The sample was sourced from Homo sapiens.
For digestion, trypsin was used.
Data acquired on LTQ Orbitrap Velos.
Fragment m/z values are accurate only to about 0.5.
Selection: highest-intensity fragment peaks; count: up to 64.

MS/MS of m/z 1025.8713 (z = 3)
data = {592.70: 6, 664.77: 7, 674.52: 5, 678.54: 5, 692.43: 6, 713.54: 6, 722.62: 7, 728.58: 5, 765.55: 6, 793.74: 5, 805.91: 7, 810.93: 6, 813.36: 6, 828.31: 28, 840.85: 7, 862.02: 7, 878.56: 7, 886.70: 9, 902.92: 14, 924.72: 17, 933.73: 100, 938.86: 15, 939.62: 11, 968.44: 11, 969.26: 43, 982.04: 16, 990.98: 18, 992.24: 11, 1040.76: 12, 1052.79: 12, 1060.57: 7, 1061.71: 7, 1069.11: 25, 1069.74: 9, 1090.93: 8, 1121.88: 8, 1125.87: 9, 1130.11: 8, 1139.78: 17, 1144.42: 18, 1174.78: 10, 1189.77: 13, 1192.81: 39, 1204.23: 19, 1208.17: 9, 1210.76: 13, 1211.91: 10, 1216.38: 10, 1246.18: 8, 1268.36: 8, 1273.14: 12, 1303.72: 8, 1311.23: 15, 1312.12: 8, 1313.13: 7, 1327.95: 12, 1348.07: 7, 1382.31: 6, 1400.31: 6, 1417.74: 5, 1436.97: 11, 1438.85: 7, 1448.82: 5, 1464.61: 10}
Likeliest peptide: TVLLSIQALLSAPNPD(cam)DPLANDVAEQWK
Reliability: 10%
Other candidates: TVLLSIQALLSAPNPDD(cam)PLANDVAEQWK (prob. 10%); TVLLSIQALLSAPNPDDPLAND(cam)VAEQWK (prob. 5%); TVLLSIQALLSAPNPDDPLANDVAE(cam)QWK (prob. 5%); other (prob. 70%)
Localization is not certain.
Observed mass: 3074.592 Da
Peaks accounted for under the best match: y14²⁺ (828.31) | y16-H2O²⁺ (924.72) | y16²⁺ (933.73) | y17²⁺ (969.26) | b10 (1052.79) | y9 (1060.57) | y19²⁺ (1069.11) | b11-H2O (1121.88) | y20²⁺ (1125.87) | b11 (1139.78) | b12-H2O (1192.81) | b23²⁺ (1208.17) | b12 (1210.76) | b12+i (1211.91) | y22-H2O²⁺ (1216.38)